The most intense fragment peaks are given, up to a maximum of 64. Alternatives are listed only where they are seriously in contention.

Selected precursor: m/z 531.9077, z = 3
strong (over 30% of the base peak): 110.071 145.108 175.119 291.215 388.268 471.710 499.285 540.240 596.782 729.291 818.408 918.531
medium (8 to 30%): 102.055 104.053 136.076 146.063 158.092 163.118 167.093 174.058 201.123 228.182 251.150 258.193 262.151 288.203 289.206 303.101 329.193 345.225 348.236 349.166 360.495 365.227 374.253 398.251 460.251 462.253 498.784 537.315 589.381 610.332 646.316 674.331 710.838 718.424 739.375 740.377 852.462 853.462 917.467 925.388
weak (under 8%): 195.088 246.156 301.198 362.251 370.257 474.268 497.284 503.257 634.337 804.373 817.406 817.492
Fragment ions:
175.119 → y1 +R
729.291 → y5
471.710 → y7++ +GR
540.240 → y8++ +H
596.782 → y9++ +I
646.316 → y10++ +V
710.838 → y11++ +E
174.058 → b1 +(ac)-M
303.101 → b2 +E
158.092 → y1-NH3
925.388 → y7-NH3
146.063 → a1
102.055 → imm. E
104.053 → imm. M
110.071 → imm. H
Candidate peptides:
#1 (ac)-MEVIHGRPHC(cam)C(cam)R, 90%
Elemental formula: C64H104N24O18S3
Theoretical neutral mass: 1592.7123 Da
Backbone bonds with an ion: 7 of 11
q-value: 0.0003
Neutral mass: 1592.701 Da

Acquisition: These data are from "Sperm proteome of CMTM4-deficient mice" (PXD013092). The sample under study is from Mus musculus. Experimental condition: material: sperm; itraq mix: Cmtm4 knockout and wild type. Proteolysis was carried out with trypsin. Spectra from Q Exactive.